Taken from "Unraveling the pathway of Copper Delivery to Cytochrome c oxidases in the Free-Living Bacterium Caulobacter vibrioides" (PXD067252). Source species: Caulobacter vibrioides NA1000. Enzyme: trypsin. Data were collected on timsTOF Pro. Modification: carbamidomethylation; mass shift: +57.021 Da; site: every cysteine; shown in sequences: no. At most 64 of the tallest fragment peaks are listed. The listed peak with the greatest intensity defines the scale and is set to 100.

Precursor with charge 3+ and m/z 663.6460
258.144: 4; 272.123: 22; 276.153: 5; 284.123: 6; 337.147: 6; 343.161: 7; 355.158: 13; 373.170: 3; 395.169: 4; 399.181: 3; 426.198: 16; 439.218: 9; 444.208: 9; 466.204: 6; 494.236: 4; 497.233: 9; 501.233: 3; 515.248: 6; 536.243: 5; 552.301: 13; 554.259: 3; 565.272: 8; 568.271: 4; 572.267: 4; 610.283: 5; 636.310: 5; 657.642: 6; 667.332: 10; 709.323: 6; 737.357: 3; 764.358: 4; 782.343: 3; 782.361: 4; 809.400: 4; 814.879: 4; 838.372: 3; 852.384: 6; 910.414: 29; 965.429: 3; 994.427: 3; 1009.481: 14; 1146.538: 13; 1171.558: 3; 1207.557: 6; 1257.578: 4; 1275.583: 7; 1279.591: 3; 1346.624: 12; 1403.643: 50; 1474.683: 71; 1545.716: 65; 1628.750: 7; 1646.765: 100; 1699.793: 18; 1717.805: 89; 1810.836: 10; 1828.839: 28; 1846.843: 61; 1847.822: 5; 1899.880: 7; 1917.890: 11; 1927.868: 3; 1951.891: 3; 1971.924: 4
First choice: AAEATAAGAEHVGADDLYEK (0.99)
Formula: C84H129N23O33; Calculated monoisotopic mass: 1987.9123 Da; Precursor error: +1.9 ppm; Source protein: Large ribosomal subunit protein uL1 (rplA, B8H0P3); Protein's organism: Caulobacter vibrioides; Neutral mass: 1987.916 Da
Peak labels:
258.144 → y2-H2O
272.123 → b3
276.153 → y2
343.161 → b4
373.170 → internal AEAT
395.169 → internal GAEH
426.198 → b5-H2O
439.218 → y3
444.208 → b5
497.233 → b6-H2O
515.248 → b6
552.301 → y4
568.271 → b7-H2O
657.642 → prec-H2O+++
667.332 → y5
782.361 → y6
814.879 → y16-H2O++
910.414 → y8
1009.481 → y9
1146.538 → y10
1207.557 → b14
1257.578 → y11-H2O
1275.583 → y11
1346.624 → y12
1403.643 → y13
1474.683 → y14
1545.716 → y15
1628.750 → y16-H2O
1646.765 → y16
1699.793 → y17-H2O
1717.805 → y17
1828.839 → y18-H2O
1846.843 → y18
1899.880 → y19-H2O
1917.890 → y19